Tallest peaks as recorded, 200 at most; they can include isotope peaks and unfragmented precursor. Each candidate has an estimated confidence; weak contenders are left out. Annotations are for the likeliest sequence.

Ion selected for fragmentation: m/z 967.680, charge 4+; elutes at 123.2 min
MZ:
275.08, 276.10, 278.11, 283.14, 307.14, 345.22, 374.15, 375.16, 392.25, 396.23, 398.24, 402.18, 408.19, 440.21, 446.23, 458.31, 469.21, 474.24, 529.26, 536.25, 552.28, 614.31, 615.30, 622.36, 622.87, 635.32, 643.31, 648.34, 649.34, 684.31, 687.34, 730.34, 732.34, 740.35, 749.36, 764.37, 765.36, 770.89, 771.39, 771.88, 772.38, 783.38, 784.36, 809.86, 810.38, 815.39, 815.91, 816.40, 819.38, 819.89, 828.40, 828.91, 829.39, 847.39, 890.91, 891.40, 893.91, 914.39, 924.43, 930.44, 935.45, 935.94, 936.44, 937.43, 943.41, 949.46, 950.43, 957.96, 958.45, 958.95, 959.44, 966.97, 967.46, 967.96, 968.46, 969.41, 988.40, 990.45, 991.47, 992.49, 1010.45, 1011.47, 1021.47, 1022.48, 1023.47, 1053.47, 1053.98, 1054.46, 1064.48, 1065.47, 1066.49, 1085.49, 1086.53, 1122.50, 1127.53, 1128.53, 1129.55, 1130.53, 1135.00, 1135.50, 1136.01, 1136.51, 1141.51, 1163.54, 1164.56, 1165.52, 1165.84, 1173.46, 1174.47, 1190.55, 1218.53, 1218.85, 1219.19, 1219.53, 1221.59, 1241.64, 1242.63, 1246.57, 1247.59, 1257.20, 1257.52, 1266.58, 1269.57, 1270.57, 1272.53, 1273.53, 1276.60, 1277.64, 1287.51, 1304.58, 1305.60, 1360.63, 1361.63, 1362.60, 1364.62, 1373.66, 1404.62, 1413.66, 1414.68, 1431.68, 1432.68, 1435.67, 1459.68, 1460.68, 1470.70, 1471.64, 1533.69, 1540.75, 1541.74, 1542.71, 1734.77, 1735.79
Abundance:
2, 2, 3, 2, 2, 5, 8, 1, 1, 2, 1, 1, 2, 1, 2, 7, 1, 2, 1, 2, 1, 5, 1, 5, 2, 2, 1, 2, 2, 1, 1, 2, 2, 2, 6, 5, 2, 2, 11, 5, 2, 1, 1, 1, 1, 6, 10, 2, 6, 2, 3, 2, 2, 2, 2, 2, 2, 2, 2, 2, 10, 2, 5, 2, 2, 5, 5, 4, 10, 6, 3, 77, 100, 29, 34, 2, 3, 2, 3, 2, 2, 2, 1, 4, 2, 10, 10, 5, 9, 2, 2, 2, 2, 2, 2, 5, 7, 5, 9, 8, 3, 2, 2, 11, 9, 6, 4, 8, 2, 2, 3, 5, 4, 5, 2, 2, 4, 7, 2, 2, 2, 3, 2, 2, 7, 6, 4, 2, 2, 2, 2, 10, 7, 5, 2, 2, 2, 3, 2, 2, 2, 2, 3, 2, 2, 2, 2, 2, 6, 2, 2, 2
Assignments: 771.39 y12(2+), 1163.54 y9, 1053.98 y17(2+) isotope, 935.45 y7, 1053.47 y17(2+), 1064.48 y8, 1135.00 y18(2+), 374.15 b3, 1135.50 y18(2+) isotope, 749.36 y6, 1218.53 y29(3+), 1065.47 y8 isotope, 408.19 y3, 307.14 y2, 828.91 y13(2+), 536.25 y4, 1533.69 y25(2+), 1066.49 b8, 635.32 y5, 1287.51 b21-NH3(2+), 732.34 y6-NH3, 615.30 b5, 402.18 C[+57.0215]IQ internal, 784.36 b6-NH3, 469.21 b4-H2O
Candidates, best first:
1) VNC[+57.0215]IQWHQDSGC[+57.0215]LYSC[+57.0215]SDDKHIVEWNVQTC[+57.0215]K via the M+1 peak (fairly high, 90%)
Theoretical neutral mass: 3865.6705 Da
Intensity explained: 16%
Cleavages seen: 17 of 30
Protein: WD repeat-containing protein 43 (WDR43, Q15061)
Protein positions: 129-159
Taxon: Homo sapiens
Measured neutral mass: 3866.691 Da (M+1 peak)

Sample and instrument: Sample: Homo sapiens. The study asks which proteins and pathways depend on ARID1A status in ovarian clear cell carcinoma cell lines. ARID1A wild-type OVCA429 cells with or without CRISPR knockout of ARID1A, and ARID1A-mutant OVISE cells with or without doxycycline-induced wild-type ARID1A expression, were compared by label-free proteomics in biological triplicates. Sample conditions: strain: OVISE; material: cultured cells; genotype: ARID1A mutant with tet-inducible wild-type ARID1A; treatment: vehicle (DMSO); time: 96 h; medium: RPMI 1640 with 10% fetal calf serum. Protease for the digest: trypsin. Peptide fragmentation: HCD.